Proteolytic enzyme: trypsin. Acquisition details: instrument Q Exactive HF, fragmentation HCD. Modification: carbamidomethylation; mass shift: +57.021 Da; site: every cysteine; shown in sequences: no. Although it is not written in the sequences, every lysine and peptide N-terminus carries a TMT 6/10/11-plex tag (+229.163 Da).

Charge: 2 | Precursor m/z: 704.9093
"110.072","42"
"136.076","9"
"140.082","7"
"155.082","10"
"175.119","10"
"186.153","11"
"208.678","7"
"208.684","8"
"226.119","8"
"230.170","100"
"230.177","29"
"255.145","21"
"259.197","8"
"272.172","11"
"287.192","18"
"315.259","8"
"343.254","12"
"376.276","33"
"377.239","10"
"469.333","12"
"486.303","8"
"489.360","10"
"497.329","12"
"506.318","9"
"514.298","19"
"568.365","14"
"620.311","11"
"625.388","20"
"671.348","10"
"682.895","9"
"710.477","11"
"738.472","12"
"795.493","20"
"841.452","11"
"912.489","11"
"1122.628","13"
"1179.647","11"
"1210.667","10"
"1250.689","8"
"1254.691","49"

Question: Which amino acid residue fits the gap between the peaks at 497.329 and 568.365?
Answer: Observed 71.036, residue mass 71.037, matched to alanine (A).

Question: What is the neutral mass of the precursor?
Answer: Multiplying (m/z − 1.00728) by 2 gives a neutral mass of 1407.804 Da.

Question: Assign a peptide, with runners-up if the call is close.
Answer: GPLAGLGPGSTPR
Estimated probability: 99%
Other possibilities: none found

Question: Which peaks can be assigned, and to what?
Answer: y1 +R = 175.12, y2 +P = 272.17, y7 = 671.35, y9 +GL = 841.45, y10 +A = 912.49, y12 +PL = 1122.63, b1 +G = 287.19, b3 +PL = 497.33, b4 +A = 568.37, b5 +G = 625.39, b6 +L = 738.47, b7 +G = 795.49, y2-17 = 255.15, a1 = 259.20, a3 = 469.33, a6 = 710.48, tag ion = 230.17

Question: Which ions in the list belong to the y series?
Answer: y1, y2, y7, y9, y10 and y12.

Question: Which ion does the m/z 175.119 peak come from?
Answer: Ion: y1. m/z: 175.119. Corresponds to the last residue (R), charge 1+.

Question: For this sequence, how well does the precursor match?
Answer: Since the calculated m/z is 704.9091, the error works out to +0.2 ppm.